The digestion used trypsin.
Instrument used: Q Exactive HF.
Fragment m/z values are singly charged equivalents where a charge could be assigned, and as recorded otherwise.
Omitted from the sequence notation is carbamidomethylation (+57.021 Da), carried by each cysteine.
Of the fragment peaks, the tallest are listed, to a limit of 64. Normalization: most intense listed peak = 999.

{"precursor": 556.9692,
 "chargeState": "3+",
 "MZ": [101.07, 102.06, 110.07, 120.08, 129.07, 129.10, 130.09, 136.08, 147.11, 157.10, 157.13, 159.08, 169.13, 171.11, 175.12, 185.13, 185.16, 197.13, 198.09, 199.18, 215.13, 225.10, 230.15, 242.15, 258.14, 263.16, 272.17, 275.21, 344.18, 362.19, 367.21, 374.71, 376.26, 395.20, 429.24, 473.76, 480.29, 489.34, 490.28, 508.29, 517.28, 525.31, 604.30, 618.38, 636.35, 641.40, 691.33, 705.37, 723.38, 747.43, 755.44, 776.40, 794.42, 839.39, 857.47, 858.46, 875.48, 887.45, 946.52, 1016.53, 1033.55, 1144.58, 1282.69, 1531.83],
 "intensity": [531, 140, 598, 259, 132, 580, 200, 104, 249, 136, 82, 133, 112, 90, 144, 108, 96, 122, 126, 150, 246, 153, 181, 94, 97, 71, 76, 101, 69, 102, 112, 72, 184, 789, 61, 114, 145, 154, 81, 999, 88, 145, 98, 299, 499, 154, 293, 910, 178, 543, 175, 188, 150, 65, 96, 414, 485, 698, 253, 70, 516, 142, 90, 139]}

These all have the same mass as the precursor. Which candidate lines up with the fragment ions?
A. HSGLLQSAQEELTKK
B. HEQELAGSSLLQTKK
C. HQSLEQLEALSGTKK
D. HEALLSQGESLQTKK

Choice A, HSGLLQSAQEELTKK. b and y ions that find a matching peak: 19 for A, 5 for B, 4 for C and 4 for D.

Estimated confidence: high
Fragment annotation: {"508.29": "b5", "705.37": "b7-H2O", "395.20": "b4", "110.07": "imm. H", "129.10": "y1-H2O", "747.43": "y6", "101.07": "imm. Q", "1033.55": "y9", "636.35": "b6", "875.48": "y7", "858.46": "y7-NH3", "618.38": "y5", "946.52": "y8", "147.11": "y1", "130.09": "y1-NH3", "776.40": "b8-H2O", "376.26": "y3", "230.15": "internal TK", "723.38": "b7", "489.34": "y4", "225.10": "b2", "794.42": "b8", "480.29": "a5", "1144.58": "y10-NH3", "102.06": "imm. E", "1531.83": "y14", "159.08": "internal SA", "473.76": "y8 2+", "367.21": "a4", "362.19": "b7 2+", "275.21": "y2", "258.14": "internal SGL", "857.47": "y7-H2O", "242.15": "internal LQ", "171.11": "internal GL", "517.28": "y9 2+", "490.28": "b5-H2O", "1016.53": "y9-NH3", "344.18": "internal ELT", "429.24": "y7-H2O 2+"}